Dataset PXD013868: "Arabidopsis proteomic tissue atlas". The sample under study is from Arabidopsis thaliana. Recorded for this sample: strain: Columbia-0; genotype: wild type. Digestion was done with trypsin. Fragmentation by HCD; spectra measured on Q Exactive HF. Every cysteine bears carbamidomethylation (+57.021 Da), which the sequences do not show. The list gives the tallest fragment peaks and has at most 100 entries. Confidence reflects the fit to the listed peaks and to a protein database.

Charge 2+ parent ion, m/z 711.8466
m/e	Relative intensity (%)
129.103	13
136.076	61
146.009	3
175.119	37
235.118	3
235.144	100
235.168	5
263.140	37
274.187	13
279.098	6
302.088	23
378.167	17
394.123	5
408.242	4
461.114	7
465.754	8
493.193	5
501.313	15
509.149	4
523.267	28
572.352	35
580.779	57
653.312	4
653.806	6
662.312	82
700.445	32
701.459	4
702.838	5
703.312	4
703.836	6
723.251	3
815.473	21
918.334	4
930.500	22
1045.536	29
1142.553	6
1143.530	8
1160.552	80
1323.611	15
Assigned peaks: 175.12 [y1] | 274.19 [y2] | 501.31 [y4] | 572.35 [y5] | 700.45 [y6] | 815.47 [y7] | 408.24 [y7²⁺] | 930.50 [y8] | 465.75 [y8²⁺] | 1045.54 [y9] | 523.27 [y9²⁺] | 1160.55 [y10] | 580.78 [y10²⁺] | 1323.61 [y11] | 662.31 [y11²⁺] | 263.14 [b2] | 378.17 [b3] | 493.19 [b4] | 723.25 [b6] | 1142.55 [y10-H2O] | 1143.53 [y10-NH3] | 653.31 [y11-H2O²⁺] | 653.81 [y11-NH3²⁺] | 235.14 [a2] | 702.84 [parent-H2O²⁺] | 279.10 [internal-YD] | 394.12 [internal-YDD] | 461.11 [internal-DDDD] | 509.15 [internal-YDDD] | 136.08 [Imm-Y]
Match: VYDDDDKANLVR
Probability: 99%
Competing matches: -
Mods: none | Chemical formula: C60H95N17O23 | Monoisotopic mass: 1421.6787 Da | Share of listed intensity explained: 92% | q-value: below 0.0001 | Residues whose order the peaks leave open: N9-L10